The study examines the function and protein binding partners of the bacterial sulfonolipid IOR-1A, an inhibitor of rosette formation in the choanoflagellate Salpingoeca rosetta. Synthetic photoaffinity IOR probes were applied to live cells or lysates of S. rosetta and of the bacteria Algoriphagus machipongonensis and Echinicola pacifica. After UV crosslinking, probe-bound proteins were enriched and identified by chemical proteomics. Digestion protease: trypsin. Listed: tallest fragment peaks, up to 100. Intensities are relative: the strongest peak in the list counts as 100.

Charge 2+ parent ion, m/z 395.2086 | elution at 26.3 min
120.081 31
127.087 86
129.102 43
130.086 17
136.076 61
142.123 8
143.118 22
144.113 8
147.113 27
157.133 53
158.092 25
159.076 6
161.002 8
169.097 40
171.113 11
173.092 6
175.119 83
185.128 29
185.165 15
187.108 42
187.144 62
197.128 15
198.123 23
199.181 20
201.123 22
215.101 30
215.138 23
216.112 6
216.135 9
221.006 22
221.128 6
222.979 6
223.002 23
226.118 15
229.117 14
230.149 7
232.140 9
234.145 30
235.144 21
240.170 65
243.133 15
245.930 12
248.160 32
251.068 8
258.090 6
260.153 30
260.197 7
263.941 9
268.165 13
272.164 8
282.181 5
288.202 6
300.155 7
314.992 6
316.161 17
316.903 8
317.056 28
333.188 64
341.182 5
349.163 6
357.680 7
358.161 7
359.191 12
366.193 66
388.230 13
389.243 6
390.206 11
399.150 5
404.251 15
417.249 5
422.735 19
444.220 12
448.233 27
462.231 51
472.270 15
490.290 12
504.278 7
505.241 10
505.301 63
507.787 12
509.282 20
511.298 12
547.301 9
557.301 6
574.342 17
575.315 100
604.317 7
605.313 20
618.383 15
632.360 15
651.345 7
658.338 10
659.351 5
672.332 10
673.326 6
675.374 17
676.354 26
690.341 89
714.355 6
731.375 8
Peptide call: VDLETGR (99%)
Theoretical neutral mass: 788.4028 Da
Precursor error: -0.2 ppm
Share of listed intensity explained: 26%
Bonds covered: 6 of 6
Organism: Salpingoeca rosetta
Neutral mass: 788.403 Da
Assignments: 158.092 -> y1-NH3, 175.119 -> y1, 187.108 -> a2, 215.101 -> b2, 232.140 -> y2, 316.161 -> y3-NH3, 333.188 -> y3, 358.161 -> internal-DLE, 444.220 -> y4-H2O, 462.231 -> y4, 557.301 -> y5-H2O, 575.315 -> y5, 672.332 -> y6-H2O, 690.341 -> y6